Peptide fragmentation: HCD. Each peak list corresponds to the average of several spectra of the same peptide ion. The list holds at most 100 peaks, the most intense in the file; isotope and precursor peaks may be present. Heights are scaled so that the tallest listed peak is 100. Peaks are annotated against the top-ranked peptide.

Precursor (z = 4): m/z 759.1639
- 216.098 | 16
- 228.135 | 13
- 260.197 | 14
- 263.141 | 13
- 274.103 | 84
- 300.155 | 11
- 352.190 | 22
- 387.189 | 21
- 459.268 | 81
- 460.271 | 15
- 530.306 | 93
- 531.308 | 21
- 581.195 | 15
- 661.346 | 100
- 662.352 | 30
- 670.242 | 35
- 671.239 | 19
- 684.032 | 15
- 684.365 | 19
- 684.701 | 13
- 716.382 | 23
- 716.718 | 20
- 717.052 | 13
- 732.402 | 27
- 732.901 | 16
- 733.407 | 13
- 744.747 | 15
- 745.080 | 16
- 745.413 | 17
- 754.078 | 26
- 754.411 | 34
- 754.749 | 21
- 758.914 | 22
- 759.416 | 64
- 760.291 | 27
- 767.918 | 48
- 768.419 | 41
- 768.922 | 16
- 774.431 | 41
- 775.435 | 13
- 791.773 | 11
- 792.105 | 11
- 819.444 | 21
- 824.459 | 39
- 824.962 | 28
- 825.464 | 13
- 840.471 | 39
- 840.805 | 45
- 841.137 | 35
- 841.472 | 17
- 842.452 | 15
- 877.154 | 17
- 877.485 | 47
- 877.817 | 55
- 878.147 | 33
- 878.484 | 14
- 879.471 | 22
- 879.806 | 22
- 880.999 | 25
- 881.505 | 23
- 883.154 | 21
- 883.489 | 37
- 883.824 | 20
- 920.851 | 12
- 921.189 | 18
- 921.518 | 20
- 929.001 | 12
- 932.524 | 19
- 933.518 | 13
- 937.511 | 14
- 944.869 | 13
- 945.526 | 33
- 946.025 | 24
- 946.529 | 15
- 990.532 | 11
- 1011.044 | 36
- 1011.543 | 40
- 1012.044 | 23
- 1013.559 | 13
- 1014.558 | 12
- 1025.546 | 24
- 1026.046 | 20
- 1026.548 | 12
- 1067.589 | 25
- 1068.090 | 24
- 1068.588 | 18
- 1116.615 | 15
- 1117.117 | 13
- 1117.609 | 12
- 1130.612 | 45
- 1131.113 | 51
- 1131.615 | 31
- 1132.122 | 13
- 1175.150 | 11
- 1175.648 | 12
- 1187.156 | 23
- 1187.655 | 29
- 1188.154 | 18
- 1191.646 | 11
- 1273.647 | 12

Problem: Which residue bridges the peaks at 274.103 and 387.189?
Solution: With a residue mass of 113.084, leucine or isoleucine (L/I) matches the gap of 113.086.

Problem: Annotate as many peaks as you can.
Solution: y5 (459.27); y6 +A (530.31); y7 +M (661.35); y8 +I (774.43); y14(2+) (732.40); y15(2+) +A (767.92); y16(2+) +I (824.46); y17(2+) +L (881.00); y18(2+) +E (945.53); y19(2+) +M (1011.04); y20(2+) +I (1067.59); y22(2+) +SK (1175.15); y24(3+) +GL (840.47); y25(3+) +Q (883.15); b3 +SDA (274.10); b4 +L (387.19); b10 (1013.56); b12 +ME (1273.65); b19(2+) (1025.55); b19(3+) (684.03); b20(3+) +P (716.38); b21(2+) +I (1130.61); b21(3+) (754.08); b22(2+) +I (1187.16); b22(3+) (791.77); internal AGV (228.14); internal DAL (300.16); y5 iso1 (460.27); y6 iso1 (531.31); y7 iso1 (662.35); b19(3+) iso1 (684.37); b19(3+) iso2 (684.70); b20(3+) iso1 (716.72); b20(3+) iso2 (717.05); y14(2+) iso1 (732.90); y14(2+) iso2 (733.41); b21(3+) iso1 (754.41); b21(3+) iso2 (754.75); y15(2+) iso1 (768.42); y15(2+) iso2 (768.92); y8 iso1 (775.44); b22(3+) iso1 (792.11); y16(2+) iso1 (824.96); y16(2+) iso2 (825.46); y24(3+) iso1 (840.81); y24(3+) iso2 (841.14); y24(3+) iso3 (841.47); y17(2+) iso1 (881.51); y25(3+) iso1 (883.49); y25(3+) iso2 (883.82); y18(2+) iso1 (946.03); y18(2+) iso2 (946.53); y19(2+) iso1 (1011.54); y19(2+) iso2 (1012.04); b10 iso1 (1014.56); b19(2+) iso1 (1026.05); b19(2+) iso2 (1026.55); y20(2+) iso1 (1068.09); y20(2+) iso2 (1068.59); b21(2+) iso1 (1131.11); b21(2+) iso2 (1131.62); b21(2+) iso3 (1132.12); y22(2+) iso1 (1175.65); b22(2+) iso1 (1187.66); b22(2+) iso2 (1188.15)

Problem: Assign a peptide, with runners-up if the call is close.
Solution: SDALQGLSKIMELIAHRDAPIIMAGAGVR 99%

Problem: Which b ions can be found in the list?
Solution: b3, b4, b10, b12, b19, b20, b21 and b22.

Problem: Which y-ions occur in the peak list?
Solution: y5, y6, y7, y8, y14, y15, y16, y17, y18, y19, y20, y22, y24 and y25.

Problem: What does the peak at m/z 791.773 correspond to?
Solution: m/z 791.773 is b22(3+): the first 22 residues (SDALQGLSKIMELIAHRDAPII), charge 3+.